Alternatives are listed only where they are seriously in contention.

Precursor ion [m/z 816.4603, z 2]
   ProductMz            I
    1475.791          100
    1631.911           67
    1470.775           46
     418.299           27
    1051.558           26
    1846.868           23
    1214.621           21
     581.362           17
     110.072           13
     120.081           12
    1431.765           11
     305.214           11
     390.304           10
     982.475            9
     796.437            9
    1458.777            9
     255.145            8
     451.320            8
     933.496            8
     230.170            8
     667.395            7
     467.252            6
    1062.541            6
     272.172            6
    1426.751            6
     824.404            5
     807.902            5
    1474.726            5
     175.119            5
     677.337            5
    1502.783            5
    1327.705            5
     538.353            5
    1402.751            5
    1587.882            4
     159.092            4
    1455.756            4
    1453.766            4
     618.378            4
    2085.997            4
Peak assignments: 1631.911 prec, 418.299 b(1), 1051.558 y(9), 1214.621 y(10), 581.362 b(2), 120.081 imm(F), 305.214 tag ion, 390.304 a(1), 255.145 y(2)-NH3, 272.172 y(2), 175.119 y(1)
Rank 1: (tmtpro)-LYPFSSLFTPR - strong, 90%
Modified residues: a TMTpro tag on the N-terminus
Elemental formula: C73[13C]7H119N15[15N]2O19
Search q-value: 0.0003
From protein: Pyruvate dehydrogenase phosphatase regulatory subunit, mitochondrial (PDPR, A0A9F2R8W8)
Residues: 855-865

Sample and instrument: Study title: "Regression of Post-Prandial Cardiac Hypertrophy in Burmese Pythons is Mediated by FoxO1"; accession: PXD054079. Species sampled: Python bivittatus. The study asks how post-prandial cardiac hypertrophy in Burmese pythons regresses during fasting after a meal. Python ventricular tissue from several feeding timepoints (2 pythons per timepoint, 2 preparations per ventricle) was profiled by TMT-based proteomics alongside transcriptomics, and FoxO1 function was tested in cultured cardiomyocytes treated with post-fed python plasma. Conditions of this sample: material: heart ventricle tissue; mixed: pooled feeding timepoints (TMT multiplex). Proteolytic enzyme: trypsin. Instrument for these spectra: Q Exactive HF-X. Processing: isotope clusters collapsed and converted to charge 1; other peaks left as measured.